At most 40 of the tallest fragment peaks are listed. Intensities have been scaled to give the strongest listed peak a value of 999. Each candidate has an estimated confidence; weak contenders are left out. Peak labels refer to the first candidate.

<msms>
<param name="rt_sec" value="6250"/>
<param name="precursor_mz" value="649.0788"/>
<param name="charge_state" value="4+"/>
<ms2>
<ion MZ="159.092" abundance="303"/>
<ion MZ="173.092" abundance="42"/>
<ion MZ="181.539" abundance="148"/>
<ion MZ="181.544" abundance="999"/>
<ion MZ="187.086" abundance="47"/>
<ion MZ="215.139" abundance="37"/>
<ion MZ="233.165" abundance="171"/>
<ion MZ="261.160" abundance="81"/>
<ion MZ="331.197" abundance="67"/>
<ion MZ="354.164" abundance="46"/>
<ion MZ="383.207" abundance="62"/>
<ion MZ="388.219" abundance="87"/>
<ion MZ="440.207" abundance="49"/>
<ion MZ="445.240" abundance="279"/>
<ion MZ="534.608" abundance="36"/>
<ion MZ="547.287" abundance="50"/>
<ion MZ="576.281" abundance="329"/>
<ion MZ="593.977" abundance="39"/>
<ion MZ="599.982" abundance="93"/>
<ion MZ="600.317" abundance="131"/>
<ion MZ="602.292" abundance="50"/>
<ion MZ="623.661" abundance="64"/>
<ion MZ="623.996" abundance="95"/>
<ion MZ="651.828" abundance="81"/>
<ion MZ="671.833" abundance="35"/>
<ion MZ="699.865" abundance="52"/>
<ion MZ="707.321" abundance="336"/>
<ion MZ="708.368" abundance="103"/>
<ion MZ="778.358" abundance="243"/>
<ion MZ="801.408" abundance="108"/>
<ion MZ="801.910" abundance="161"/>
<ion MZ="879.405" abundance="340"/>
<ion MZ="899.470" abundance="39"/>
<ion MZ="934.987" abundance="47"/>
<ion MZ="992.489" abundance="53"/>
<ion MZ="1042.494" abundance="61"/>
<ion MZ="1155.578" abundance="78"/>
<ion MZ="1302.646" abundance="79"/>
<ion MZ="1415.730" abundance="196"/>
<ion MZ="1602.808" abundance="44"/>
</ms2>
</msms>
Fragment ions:
m/z 331.197: y3
m/z 388.219: y4
m/z 445.240: y5
m/z 576.281: y6
m/z 707.321: y7
m/z 354.164: y7²⁺
m/z 778.358: y8
m/z 879.405: y9
m/z 440.207: y9²⁺
m/z 992.489: y10
m/z 261.160: b2
m/z 547.287: b5
m/z 602.292: b11²⁺
m/z 1302.646: b12
m/z 651.828: b12²⁺
m/z 1415.730: b13
m/z 708.368: b13²⁺
m/z 801.408: b14²⁺
m/z 899.470: b16-H2O²⁺
m/z 934.987: b17-H2O²⁺
m/z 233.165: a2
m/z 173.092: int(TA)
m/z 215.139: int(LT)
m/z 159.092: imm. W
m/z 801.910: b14²⁺ iso1
Peptide candidates:
1. FLTNAYDIGHAVIWITAMMGGPSK [99%]
Modifications: none; Explained intensity: 63%; Bonds covered: 13 of 23; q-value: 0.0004; Species: Homo sapiens; Measured neutral mass: 2592.286 Da; Order taken from the database: F1-L2, T3-A5, Y6-A11, P22-K24

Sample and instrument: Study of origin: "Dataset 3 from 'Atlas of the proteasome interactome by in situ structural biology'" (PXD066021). Organism(s): Homo sapiens. SDA in situ photo-crosslinking, streptavidin pulldown of RPN11-tagged proteasomes, TEV elution, digestion, peptide SEC then SCX fractionation, Orbitrap Eclipse with FAIMS and BoxCar acquisition. Recorded for this sample: strain: HCT116; material: cells; genotype: RPN11 biotin-TEV tagged knock-in; treatment: in situ SDA UV crosslinking. For digestion, trypsin was used. The peptides were measured on Orbitrap Eclipse.